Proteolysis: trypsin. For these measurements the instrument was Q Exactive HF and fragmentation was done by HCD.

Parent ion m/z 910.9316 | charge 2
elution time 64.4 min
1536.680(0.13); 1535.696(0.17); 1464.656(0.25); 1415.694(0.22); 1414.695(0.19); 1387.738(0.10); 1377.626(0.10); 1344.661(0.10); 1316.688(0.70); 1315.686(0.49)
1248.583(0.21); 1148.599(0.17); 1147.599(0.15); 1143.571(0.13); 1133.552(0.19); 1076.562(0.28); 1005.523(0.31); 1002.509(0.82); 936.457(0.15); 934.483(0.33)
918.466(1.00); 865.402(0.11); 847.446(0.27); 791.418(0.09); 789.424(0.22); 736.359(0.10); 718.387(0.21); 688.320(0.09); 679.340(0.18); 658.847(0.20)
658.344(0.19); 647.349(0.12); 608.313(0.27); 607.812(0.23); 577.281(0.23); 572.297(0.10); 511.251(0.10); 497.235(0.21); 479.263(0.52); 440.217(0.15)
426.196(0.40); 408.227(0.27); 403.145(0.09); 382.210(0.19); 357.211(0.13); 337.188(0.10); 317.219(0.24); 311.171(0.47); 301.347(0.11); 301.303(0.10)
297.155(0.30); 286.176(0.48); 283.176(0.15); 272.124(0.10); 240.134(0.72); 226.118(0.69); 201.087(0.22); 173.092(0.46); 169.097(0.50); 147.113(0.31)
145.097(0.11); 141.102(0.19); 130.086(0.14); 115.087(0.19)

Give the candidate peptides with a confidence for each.
TAIASEDMPNTLTEAEK 0.99

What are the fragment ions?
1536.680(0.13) unknown; 1535.696(0.17) y14; 1464.656(0.25) y13; 1415.694(0.22) unknown; 1414.695(0.19) unknown; 1387.738(0.10) unknown; 1377.626(0.10) y12; 1344.661(0.10) unknown; 1316.688(0.70) unknown; 1315.686(0.49) unknown
1248.583(0.21) y11; 1148.599(0.17) unknown; 1147.599(0.15) unknown; 1143.571(0.13) unknown; 1133.552(0.19) y10; 1076.562(0.28) unknown; 1005.523(0.31) unknown; 1002.509(0.82) y9; 936.457(0.15) unknown; 934.483(0.33) unknown
918.466(1.00) unknown; 865.402(0.11) unknown; 847.446(0.27) unknown; 791.418(0.09) y7; 789.424(0.22) unknown; 736.359(0.10) unknown; 718.387(0.21) unknown; 688.320(0.09) b7; 679.340(0.18) unknown; 658.847(0.20) unknown
658.344(0.19) unknown; 647.349(0.12) unknown; 608.313(0.27) unknown; 607.812(0.23) unknown; 577.281(0.23) y5; 572.297(0.10) unknown; 511.251(0.10) unknown; 497.235(0.21) unknown; 479.263(0.52) unknown; 440.217(0.15) unknown
426.196(0.40) unknown; 408.227(0.27) unknown; 403.145(0.09) int. ASED; 382.210(0.19) unknown; 357.211(0.13) b4; 337.188(0.10) unknown; 317.219(0.24) unknown; 311.171(0.47) unknown; 301.347(0.11) unknown; 301.303(0.10) unknown
297.155(0.30) unknown; 286.176(0.48) b3; 283.176(0.15) unknown; 272.124(0.10) unknown; 240.134(0.72) unknown; 226.118(0.69) unknown; 201.087(0.22) unknown; 173.092(0.46) b2; 169.097(0.50) unknown; 147.113(0.31) y1
145.097(0.11) a2; 141.102(0.19) unknown; 130.086(0.14) y1-NH3; 115.087(0.19) unknown

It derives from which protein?
Spectrin beta chain, non-erythrocytic 1 (Sptbn1, Q62261), residues 1083 to 1099.

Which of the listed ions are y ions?
y1, y5, y7, y9, y10, y11, y12, y13 and y14.

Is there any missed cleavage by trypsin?
Zero.

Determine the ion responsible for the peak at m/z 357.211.
Peak m/z 357.211 -> b4: the first 4 residues (TAIA), charge 1+.